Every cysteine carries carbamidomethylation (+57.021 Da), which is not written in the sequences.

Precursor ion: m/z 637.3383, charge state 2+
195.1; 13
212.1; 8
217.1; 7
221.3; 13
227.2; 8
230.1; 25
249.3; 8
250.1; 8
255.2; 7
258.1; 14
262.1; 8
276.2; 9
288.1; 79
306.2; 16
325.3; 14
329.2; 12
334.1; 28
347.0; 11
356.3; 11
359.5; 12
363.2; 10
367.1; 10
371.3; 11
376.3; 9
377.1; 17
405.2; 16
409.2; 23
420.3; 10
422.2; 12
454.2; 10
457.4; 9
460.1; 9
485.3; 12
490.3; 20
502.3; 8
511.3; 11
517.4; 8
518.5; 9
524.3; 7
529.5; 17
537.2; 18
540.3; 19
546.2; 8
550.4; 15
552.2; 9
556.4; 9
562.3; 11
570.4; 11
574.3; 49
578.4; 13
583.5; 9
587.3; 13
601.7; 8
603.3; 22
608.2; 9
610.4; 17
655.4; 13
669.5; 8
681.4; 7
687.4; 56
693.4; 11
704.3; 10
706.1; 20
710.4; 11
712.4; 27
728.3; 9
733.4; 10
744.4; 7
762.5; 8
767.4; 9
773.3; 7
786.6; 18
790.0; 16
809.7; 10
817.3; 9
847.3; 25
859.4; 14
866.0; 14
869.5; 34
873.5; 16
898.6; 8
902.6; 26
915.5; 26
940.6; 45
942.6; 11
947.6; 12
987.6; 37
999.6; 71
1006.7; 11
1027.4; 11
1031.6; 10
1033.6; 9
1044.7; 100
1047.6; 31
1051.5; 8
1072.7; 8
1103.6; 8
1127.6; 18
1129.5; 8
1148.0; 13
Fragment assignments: b2-18 at 212.1 | b2 at 230.1 | y5^2 at 288.1 | y3-18 at 329.2 | y3 at 347.0 | y4 or a4 at 460.1 | y5 at 574.3 | b5 at 587.3 | y6-18 at 669.5 | y6 at 687.4 | y7 at 786.6 | y8-17 at 898.6 | y8 at 915.5 | y9 at 1044.7 | b10 at 1127.6
Putative peptide: TQEEVINLEAK
Confidence: near certain, 99%
Modifications: none
Calculated monoisotopic mass: 1272.6561 Da
Explained intensity: 27%
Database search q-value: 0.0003
Observed mass: 1272.662 Da

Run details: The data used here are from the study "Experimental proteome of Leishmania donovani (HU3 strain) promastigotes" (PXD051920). Sample source (organism): Leishmania donovani. Experimental condition: strain: HU3; material: promastigote cells; time: mid-logarithmic growth phase; medium: RPMI with 10% fetal bovine serum and hemin. Protein cleavage by trypsin. Data were collected on LTQ Orbitrap Velos. Low-resolution MS/MS; allow 0.5 m/z on fragment masses.